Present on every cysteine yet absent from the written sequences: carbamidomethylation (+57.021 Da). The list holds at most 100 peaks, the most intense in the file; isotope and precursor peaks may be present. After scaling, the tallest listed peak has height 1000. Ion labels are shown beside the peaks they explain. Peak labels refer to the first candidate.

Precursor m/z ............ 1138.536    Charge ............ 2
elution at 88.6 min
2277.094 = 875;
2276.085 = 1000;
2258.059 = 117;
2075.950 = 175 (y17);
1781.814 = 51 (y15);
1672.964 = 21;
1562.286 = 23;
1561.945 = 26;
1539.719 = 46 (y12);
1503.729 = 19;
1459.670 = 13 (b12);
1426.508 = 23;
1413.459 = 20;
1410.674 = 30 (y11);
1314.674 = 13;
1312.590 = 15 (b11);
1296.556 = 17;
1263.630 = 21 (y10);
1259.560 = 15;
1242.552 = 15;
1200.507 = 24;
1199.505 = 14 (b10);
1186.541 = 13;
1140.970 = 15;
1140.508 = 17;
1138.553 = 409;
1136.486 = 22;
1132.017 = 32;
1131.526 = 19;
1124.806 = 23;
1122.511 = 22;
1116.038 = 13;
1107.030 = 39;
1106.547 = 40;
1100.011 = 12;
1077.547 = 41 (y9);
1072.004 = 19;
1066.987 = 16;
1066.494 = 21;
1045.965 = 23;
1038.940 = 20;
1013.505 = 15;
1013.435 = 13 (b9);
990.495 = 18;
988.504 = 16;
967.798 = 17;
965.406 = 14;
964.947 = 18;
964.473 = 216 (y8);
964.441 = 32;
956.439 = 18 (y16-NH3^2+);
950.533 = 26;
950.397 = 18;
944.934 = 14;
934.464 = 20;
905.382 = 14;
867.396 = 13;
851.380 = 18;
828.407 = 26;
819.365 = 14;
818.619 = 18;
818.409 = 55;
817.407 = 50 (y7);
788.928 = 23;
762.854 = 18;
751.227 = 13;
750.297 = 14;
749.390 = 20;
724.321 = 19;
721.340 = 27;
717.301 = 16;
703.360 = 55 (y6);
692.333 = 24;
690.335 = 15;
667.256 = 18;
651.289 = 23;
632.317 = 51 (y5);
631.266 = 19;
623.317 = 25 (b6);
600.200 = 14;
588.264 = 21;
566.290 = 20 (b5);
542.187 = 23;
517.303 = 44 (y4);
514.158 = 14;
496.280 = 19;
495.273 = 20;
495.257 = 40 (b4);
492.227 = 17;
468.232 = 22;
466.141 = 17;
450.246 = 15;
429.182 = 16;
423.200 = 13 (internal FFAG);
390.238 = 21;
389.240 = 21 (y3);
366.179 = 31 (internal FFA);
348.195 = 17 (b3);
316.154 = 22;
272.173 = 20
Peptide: TVFFAGNEM(ox)WIFNADQIEK (very high, 99%)
Calculated mass: 2275.0620 Da | Bonds covered: 15 of 18 | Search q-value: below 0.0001 | Stretches of unproven order: T1-V2, I17-K19

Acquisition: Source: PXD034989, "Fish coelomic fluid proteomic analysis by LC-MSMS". The digesting enzyme was trypsin. These spectra were measured on timsTOF Pro.